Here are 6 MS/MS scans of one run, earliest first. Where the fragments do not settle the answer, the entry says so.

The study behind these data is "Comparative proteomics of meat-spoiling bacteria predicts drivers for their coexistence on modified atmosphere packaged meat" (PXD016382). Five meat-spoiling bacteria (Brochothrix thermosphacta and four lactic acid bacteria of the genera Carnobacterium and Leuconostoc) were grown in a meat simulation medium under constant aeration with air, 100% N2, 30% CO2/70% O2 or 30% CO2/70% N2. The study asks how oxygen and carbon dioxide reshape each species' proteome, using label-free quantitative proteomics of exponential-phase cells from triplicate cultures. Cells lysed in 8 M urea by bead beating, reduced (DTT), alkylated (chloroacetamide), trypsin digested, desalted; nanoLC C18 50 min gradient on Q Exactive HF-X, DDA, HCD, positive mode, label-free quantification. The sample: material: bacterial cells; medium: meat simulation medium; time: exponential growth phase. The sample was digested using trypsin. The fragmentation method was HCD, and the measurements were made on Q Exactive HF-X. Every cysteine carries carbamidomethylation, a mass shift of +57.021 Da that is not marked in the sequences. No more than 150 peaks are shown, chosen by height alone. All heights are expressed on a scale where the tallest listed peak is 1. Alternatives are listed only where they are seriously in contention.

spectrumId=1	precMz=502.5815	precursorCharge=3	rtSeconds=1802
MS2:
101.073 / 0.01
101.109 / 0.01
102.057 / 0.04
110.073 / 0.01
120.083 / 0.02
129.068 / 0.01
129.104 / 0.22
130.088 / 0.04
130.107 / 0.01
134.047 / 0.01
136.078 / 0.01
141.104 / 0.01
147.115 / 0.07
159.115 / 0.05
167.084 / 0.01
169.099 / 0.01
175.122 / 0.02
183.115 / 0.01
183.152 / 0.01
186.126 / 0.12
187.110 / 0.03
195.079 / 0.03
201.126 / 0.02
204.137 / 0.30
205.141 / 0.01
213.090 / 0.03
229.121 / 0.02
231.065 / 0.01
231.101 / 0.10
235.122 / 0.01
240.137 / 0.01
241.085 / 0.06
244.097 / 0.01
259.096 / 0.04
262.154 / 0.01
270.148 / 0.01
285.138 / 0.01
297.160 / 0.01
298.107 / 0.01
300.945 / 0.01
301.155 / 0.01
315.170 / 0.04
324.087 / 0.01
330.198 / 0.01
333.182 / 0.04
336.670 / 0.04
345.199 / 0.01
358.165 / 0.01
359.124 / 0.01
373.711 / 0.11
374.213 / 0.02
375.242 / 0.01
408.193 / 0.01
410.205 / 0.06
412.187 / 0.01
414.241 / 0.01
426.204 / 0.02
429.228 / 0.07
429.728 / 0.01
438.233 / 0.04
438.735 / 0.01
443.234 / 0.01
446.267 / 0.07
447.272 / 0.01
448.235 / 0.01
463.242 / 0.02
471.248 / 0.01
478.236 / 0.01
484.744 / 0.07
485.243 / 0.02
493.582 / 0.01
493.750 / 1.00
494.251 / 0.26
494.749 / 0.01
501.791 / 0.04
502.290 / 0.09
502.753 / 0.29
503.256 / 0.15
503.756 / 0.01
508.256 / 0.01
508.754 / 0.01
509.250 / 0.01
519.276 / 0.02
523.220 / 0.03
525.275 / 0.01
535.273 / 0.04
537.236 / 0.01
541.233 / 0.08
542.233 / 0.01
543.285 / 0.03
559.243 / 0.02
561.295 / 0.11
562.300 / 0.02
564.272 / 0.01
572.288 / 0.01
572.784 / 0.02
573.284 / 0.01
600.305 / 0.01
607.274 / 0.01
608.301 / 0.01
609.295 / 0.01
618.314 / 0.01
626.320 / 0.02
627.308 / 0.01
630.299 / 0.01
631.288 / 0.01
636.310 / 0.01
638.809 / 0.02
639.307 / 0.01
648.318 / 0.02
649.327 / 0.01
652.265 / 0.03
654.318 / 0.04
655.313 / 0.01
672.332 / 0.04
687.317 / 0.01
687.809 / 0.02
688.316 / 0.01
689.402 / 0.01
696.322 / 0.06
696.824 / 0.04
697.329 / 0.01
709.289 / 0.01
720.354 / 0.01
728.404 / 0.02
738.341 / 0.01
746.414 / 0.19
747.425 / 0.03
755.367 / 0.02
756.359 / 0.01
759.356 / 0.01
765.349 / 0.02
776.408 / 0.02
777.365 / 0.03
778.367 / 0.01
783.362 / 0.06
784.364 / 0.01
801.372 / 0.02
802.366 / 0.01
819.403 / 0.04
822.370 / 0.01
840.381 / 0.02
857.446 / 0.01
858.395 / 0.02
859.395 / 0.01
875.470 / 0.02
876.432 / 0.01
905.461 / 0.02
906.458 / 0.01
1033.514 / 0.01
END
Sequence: IDDQQKEEAWSR picked at isotope +1 [0.90]
Peak annotations: 175.122 [y1], 262.154 [y2], 448.235 [y3], 519.276 [y4], 648.318 [y5], 777.365 [y6], 905.461 [y7], 1033.514 [y8], 638.809 [y10++], 696.322 [y11++], 229.121 [b2], 631.288 [y5-NH3], 759.356 [y6-H2O], 508.256 [y8-H2O++], 572.288 [y9-H2O++], 572.784 [y9-NH3++], 687.317 [y11-H2O++], 687.809 [y11-NH3++], 840.381 [b7-NH3], 201.126 [a2], 101.073 [immonium Q], 101.109 [immonium K], 102.057 [immonium E], 508.754 [y8-H2O++ isotope], 509.250 [y8-H2O++ 2nd isotope], 573.284 [y9-NH3++ isotope], 639.307 [y10++ isotope], 688.316 [y11-NH3++ isotope], 696.824 [y11++ isotope], 697.329 [y11++ 2nd isotope], 778.367 [y6 isotope], 906.458 [y7 isotope]

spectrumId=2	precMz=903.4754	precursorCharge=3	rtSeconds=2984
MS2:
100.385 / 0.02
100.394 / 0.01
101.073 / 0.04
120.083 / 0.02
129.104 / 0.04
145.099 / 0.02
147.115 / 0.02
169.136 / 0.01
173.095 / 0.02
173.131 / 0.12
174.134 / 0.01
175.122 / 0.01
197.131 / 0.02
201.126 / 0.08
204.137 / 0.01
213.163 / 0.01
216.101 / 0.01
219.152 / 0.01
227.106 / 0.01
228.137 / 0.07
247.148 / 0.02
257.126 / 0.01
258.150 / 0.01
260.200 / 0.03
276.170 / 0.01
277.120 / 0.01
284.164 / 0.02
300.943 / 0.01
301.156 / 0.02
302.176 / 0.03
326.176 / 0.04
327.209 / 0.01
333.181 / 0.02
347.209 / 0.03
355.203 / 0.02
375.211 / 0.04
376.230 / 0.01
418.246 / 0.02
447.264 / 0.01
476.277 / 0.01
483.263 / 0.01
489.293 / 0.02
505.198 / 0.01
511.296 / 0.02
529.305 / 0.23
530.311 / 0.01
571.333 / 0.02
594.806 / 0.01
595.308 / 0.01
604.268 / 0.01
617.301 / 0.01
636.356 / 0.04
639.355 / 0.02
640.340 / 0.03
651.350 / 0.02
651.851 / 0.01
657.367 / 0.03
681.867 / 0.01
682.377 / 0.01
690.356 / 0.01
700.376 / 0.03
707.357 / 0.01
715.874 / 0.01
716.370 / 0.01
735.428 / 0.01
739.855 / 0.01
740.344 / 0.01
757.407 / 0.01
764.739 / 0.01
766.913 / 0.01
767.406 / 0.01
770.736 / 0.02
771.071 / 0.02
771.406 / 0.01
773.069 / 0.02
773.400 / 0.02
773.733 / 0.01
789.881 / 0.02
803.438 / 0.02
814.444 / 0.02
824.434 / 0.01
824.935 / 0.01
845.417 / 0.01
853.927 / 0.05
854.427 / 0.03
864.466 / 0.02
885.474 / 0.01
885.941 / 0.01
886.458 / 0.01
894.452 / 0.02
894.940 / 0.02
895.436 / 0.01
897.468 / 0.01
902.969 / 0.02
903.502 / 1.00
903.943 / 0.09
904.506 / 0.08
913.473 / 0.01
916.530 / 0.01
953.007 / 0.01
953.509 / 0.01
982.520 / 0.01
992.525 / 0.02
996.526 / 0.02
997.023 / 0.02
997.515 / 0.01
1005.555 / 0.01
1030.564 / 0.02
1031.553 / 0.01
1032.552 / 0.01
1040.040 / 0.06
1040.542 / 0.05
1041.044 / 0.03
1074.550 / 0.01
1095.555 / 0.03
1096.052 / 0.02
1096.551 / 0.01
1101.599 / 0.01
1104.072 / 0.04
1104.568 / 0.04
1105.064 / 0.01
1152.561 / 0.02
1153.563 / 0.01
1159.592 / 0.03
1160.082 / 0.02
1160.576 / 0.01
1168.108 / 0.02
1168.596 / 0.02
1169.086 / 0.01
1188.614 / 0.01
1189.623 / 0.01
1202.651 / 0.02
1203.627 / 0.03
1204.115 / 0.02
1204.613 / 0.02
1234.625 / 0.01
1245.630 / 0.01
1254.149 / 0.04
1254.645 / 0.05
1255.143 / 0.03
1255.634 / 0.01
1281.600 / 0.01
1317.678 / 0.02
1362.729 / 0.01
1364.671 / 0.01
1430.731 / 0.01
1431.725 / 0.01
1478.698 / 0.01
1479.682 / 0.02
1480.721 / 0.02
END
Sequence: TVTAQQSSSAVDAVKNDSEVTLTDLK picked at isotope +1 [0.99]
Peak annotations: 147.115 [y1], 260.200 [y2], 476.277 [y4], 1005.555 [y9], 1234.625 [y11], 1362.729 [y12], 681.867 [y12++], 766.913 [y14++], 824.434 [y15++], 953.007 [y18++], 996.526 [y19++], 1040.040 [y20++], 1104.072 [y21++], 1168.108 [y22++], 1203.627 [y23++], 1254.149 [y24++], 201.126 [b2], 302.176 [b3], 716.370 [b7], 129.104 [y1-H2O], 1095.555 [y21-NH3++], 1159.592 [y22-NH3++], 1245.630 [y24-NH3++], 284.164 [b3-H2O], 355.203 [b4-H2O], 483.263 [b5-H2O], 173.131 [a2], 897.468 [precursor-NH3+++], 258.150 [SAV internal], 301.156 [TAQ internal], 101.073 [immonium Q], 174.134 [a2 isotope], 824.935 [y15++ isotope], 953.509 [y18++ isotope], 997.023 [y19++ isotope], 1040.542 [y20++ isotope], 1041.044 [y20++ 2nd isotope], 1096.052 [y21-NH3++ isotope], 1096.551 [y21-NH3++ 2nd isotope], 1104.568 [y21++ isotope], 1105.064 [y21++ 2nd isotope], 1254.645 [y24++ isotope], 1255.143 [y24++ 2nd isotope], 1255.634 [y24++ 3rd isotope]

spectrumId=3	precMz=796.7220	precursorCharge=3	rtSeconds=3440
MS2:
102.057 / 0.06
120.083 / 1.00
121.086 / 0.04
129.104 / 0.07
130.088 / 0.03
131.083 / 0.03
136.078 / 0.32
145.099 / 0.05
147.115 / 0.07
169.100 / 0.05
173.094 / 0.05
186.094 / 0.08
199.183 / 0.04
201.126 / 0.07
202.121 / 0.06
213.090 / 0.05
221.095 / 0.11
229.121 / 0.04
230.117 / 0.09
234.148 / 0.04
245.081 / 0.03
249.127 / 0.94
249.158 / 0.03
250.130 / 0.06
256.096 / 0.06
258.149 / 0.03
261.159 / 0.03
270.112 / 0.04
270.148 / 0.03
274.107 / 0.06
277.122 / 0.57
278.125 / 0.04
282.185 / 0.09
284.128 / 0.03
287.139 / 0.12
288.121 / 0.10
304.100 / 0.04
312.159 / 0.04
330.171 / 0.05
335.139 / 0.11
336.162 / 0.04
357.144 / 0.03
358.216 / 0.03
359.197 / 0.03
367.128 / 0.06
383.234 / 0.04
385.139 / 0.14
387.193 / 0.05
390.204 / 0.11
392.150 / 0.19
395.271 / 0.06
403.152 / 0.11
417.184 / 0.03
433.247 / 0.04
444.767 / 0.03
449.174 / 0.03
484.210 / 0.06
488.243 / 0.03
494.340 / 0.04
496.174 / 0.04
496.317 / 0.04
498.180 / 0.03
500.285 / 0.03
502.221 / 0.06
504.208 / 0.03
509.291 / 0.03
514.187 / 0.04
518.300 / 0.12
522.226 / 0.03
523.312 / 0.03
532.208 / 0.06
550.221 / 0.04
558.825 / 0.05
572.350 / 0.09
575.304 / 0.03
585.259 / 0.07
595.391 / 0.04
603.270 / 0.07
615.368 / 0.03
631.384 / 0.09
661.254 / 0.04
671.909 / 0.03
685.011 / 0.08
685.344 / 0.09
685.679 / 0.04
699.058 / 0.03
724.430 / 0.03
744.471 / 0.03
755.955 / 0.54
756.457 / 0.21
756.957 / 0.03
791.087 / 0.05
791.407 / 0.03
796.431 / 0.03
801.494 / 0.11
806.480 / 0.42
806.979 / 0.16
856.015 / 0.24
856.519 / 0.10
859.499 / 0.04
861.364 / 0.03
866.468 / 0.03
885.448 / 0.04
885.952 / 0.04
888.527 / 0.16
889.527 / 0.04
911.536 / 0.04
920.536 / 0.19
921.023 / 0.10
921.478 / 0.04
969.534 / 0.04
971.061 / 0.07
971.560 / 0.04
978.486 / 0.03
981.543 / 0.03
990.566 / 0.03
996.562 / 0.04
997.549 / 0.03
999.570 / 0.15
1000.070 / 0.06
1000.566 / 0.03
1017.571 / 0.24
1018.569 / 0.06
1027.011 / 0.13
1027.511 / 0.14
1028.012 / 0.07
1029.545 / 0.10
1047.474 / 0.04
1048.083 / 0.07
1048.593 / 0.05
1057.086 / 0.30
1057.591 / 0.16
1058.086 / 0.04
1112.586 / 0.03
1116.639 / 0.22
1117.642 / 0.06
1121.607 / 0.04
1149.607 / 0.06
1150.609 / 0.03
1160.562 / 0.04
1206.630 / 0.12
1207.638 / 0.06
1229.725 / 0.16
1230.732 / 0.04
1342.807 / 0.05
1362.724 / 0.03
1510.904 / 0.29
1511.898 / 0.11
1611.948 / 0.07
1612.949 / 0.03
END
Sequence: YGNPDATDEELWHALEIAQSK picked at isotope +1 [0.90]
Peak annotations: 147.115 [y1], 234.148 [y2], 433.247 [y4], 859.499 [y8], 996.562 [y9], 885.448 [y15++], 978.486 [y17++], 1027.011 [y18++], 685.011 [y18+++], 221.095 [b2], 335.139 [b3], 129.104 [y1-H2O], 130.088 [y1-NH3], 173.094 [y3-NH3++], 102.057 [immonium E], 136.078 [immonium Y], 685.344 [y18+++ isotope], 685.679 [y18+++ 2nd isotope], 885.952 [y15++ isotope], 1027.511 [y18++ isotope], 1028.012 [y18++ 2nd isotope]

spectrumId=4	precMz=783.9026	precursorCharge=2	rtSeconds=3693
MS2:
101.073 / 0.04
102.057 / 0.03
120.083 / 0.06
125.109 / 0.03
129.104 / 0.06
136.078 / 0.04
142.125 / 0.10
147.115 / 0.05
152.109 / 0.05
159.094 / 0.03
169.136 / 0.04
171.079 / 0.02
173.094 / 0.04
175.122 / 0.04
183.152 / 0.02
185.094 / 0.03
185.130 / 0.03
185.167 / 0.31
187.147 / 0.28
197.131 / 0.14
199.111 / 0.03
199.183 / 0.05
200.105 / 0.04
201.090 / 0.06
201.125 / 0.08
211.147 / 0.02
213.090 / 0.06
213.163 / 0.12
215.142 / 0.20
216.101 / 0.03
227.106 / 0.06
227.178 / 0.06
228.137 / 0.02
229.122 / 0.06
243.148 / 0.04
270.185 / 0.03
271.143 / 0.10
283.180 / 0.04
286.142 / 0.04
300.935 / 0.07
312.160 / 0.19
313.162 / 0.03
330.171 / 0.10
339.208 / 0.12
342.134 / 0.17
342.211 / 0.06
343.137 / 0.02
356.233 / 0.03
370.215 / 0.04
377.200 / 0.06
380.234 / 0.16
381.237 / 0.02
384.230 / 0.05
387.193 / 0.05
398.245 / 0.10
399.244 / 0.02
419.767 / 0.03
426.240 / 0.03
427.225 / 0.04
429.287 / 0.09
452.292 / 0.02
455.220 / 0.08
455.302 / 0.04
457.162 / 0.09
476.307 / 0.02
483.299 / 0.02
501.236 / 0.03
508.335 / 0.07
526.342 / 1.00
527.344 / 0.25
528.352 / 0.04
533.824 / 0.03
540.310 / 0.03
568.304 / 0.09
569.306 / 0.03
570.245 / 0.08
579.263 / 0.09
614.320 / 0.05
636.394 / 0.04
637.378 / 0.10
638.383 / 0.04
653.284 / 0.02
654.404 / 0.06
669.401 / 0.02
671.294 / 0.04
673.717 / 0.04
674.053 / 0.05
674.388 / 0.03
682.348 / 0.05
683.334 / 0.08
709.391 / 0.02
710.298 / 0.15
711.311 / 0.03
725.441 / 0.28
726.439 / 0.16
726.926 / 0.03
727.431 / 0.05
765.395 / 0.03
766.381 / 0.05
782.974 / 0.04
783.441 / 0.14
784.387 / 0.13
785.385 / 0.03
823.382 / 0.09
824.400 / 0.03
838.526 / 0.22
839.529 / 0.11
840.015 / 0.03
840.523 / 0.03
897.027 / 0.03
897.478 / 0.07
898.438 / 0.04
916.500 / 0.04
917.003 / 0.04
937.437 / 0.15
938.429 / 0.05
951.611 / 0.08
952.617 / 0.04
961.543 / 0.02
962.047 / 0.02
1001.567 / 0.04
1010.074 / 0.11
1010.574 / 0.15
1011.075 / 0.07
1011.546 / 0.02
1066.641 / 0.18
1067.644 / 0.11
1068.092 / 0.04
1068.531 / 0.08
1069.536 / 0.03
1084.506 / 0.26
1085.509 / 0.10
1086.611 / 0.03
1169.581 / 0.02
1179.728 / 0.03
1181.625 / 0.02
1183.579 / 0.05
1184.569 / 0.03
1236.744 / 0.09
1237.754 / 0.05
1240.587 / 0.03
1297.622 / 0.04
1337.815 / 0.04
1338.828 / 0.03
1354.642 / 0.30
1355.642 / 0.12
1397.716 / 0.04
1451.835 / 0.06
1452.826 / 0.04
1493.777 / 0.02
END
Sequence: IVGGGVFNLMSDMAR [0.99]
Peak annotations: 175.122 [y1], 377.200 [y3], 579.263 [y5], 937.437 [y8], 1084.506 [y9], 1183.579 [y10], 1240.587 [y11], 1297.622 [y12], 1354.642 [y13], 213.163 [b2], 270.185 [b3], 384.230 [b5], 483.299 [b6], 185.167 [a2], 356.233 [a5], 455.302 [a6], 271.143 [VGGG internal], 120.083 [immonium F], 1085.509 [y9 isotope], 1355.642 [y13 isotope]

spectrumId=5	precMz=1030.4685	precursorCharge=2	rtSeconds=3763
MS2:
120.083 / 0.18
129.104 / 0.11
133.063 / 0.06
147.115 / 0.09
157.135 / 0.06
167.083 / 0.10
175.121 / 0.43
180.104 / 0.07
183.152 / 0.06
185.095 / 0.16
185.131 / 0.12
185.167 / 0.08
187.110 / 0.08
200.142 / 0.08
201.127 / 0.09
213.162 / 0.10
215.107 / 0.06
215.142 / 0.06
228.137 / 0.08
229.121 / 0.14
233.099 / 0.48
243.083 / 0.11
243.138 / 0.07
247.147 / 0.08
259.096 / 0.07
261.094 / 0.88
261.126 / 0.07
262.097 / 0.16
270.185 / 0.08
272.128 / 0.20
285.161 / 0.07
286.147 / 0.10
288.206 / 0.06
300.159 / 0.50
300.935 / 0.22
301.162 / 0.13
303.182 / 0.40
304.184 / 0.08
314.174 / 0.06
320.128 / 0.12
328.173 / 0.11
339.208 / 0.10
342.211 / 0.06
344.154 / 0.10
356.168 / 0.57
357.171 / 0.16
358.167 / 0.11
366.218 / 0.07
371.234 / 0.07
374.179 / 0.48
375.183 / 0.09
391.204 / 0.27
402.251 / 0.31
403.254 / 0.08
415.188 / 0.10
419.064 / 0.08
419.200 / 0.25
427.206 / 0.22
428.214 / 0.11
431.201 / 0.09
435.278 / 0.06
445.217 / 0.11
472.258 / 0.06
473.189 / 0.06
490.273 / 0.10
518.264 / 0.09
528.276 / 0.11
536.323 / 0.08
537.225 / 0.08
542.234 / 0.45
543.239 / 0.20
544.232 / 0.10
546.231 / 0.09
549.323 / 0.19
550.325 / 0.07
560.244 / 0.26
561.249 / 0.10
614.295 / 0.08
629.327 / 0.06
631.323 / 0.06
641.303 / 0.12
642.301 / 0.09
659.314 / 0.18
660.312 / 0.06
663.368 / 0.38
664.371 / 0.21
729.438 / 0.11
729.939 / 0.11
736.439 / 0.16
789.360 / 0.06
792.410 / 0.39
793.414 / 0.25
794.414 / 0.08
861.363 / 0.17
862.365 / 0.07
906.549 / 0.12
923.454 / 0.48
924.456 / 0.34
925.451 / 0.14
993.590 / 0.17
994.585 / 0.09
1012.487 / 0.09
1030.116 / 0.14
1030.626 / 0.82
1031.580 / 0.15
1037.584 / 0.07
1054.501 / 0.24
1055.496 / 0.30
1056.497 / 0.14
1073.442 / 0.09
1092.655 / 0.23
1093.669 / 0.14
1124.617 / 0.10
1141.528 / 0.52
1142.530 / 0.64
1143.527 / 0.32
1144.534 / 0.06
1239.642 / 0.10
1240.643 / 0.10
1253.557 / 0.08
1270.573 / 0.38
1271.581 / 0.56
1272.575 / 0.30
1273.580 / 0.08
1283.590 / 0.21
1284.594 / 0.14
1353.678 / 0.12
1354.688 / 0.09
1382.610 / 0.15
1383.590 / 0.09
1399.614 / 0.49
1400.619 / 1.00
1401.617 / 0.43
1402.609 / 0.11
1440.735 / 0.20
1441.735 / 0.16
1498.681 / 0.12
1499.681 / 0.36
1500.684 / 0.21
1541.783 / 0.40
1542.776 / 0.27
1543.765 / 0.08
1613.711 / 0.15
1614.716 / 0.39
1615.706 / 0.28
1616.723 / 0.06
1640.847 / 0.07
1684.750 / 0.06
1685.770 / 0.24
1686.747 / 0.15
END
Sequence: EMLADVEESMMENFVQR picked at isotope +2 [0.99]
Peak annotations: 175.121 [y1], 303.182 [y2], 402.251 [y3], 549.323 [y4], 663.368 [y5], 792.410 [y6], 923.454 [y7], 1054.501 [y8], 1141.528 [y9], 1270.573 [y10], 1399.614 [y11], 1498.681 [y12], 1613.711 [y13], 1684.750 [y14], 261.094 [b2], 374.179 [b3], 445.217 [b4], 560.244 [b5], 659.314 [b6], 243.083 [b2-H2O], 356.168 [b3-H2O], 427.206 [b4-H2O], 542.234 [b5-H2O], 641.303 [b6-H2O], 233.099 [a2], 631.323 [a6], 157.135 [LA-CO internal], 185.131 [LA internal], 187.110 [DV-CO internal], 200.142 [VQ-CO internal], 201.127 [VE-CO internal], 215.107 [DV internal], 228.137 [VQ internal], 229.121 [VE internal], 247.147 [FV internal], 259.096 [EE internal], 300.159 [LAD internal], 358.167 [VEE internal], 415.188 [ADVE internal], 431.201 [MLAD internal], 120.083 [immonium F], 262.097 [b2 isotope], 301.162 [LAD internal isotope], 304.184 [y2 isotope], 357.171 [b3-H2O isotope], 375.183 [b3 isotope], 403.254 [y3 isotope], 543.239 [b5-H2O isotope], 550.325 [y4 isotope], 561.249 [b5 isotope], 642.301 [b6-H2O isotope], 660.312 [b6 isotope], 664.371 [y5 isotope], 793.414 [y6 isotope], 794.414 [y6 2nd isotope], 924.456 [y7 isotope], 925.451 [y7 2nd isotope], 1055.496 [y8 isotope], 1056.497 [y8 2nd isotope], 1142.530 [y9 isotope], 1143.527 [y9 2nd isotope], 1144.534 [y9 3rd isotope], 1271.581 [y10 isotope], 1272.575 [y10 2nd isotope], 1273.580 [y10 3rd isotope], 1400.619 [y11 isotope], 1401.617 [y11 2nd isotope], 1402.609 [y11 3rd isotope], 1499.681 [y12 isotope], 1500.684 [y12 2nd isotope], 1614.716 [y13 isotope], 1615.706 [y13 2nd isotope], 1616.723 [y13 3rd isotope]

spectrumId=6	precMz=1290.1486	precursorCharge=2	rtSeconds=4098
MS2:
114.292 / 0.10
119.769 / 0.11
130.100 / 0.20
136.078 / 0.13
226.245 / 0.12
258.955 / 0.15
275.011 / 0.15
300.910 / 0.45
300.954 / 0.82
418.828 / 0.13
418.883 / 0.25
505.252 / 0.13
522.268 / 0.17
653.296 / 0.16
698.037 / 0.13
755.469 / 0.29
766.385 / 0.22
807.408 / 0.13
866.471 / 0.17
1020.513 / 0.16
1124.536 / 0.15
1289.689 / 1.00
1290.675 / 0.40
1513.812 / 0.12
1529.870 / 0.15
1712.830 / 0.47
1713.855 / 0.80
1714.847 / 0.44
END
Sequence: ADYVGFLVPNEFVVGYGIDFAER picked at isotope +2 [0.60] / none of these [0.40]
Peak annotations: 522.268 [y4], 807.408 [y7], 1712.830 [y15], 653.296 [b6], 766.385 [b7], 505.252 [y4-NH3], 136.078 [immonium Y]